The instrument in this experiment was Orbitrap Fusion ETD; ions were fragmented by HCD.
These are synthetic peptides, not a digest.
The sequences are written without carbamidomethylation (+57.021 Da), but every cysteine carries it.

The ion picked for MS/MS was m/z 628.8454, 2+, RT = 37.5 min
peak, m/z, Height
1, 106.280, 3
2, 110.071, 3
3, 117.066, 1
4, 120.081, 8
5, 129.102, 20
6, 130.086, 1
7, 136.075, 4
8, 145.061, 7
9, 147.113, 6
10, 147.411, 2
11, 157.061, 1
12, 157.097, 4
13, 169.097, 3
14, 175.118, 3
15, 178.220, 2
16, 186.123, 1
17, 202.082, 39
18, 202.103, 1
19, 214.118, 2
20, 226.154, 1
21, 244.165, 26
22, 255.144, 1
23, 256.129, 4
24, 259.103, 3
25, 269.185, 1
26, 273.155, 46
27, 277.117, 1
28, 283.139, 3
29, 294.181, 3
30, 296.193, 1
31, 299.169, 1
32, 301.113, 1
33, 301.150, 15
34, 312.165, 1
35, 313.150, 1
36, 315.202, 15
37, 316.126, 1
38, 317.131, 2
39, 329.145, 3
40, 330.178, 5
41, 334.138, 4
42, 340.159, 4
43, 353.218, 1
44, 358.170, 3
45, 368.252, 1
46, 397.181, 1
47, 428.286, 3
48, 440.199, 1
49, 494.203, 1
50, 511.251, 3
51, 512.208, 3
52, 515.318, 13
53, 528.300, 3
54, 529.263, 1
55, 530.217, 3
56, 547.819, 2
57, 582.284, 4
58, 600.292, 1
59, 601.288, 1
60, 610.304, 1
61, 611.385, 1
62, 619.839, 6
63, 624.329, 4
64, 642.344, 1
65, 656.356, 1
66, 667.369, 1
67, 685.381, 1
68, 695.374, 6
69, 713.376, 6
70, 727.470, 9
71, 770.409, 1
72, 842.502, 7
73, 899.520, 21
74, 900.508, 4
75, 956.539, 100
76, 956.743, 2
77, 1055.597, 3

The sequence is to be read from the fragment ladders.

Since the precursor at m/z 628.8454 has charge 2+, its neutral mass is 1255.676 Da.

y ladder (C-terminus first), start = water + proton (19.018):
y1 147.113: +128.095 = K
y2 244.165: +97.052 = P
y3 315.202: +71.037 = A
y4 428.286: +113.084 = L/I
y5 515.318: +87.032 = S
y7 727.470: +212.152 = tentatively L/I + V, order unknown
y8 842.502: +115.032 = D
y9 899.520: +57.018 = G
y10 956.539: +57.019 = G
y11 1055.597: +99.058 = V
Last y ion to whole peptide (MH+): 201.09 = tentatively N + S, order unknown

Starting from a proton (1.007), the b series reads from the N-terminus:
b2 145.061: +144.054 = tentatively G + S, order unknown
b3 202.082: +57.021 = G
b4 301.150: +99.068 = V
b5 358.170: +57.020 = G
b7 530.217: +172.047 = tentatively D + G, order unknown

Putting the steps together: [gap 144.054]GVGGD[gap 212.152]SLAPK. This is not a full sequence. L stands for leucine or isoleucine, which have the same mass.

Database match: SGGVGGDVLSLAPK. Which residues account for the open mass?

144.054: SG, 144.053 by calculation
212.152: VL, 212.152 by calculation
The peptide's calculated mass is 1255.677 Da.

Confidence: firm
Fragment matches:
a2	117.066
y1-H2O	129.102
y1-NH3	130.086
b2	145.061
y1	147.113
int(GV)	157.097
int(AP)	169.097
b3	202.082
int(GGV)	214.118
y2-H2O	226.154
y2	244.165
a4	273.155
b4-H2O	283.139
b4	301.150
y3	315.202
int(VGGD)	329.145
a5	330.178
b5-H2O	340.159
b5	358.170
b6-H2O	397.181
y4	428.286
b7-H2O	512.208
y5	515.318
b7	530.217
y12-H2O++	547.819
precursor-H2O++	619.839
y7	727.470
y8	842.502
y9	899.520
y9 M+1	900.508
y10	956.539
y11	1055.597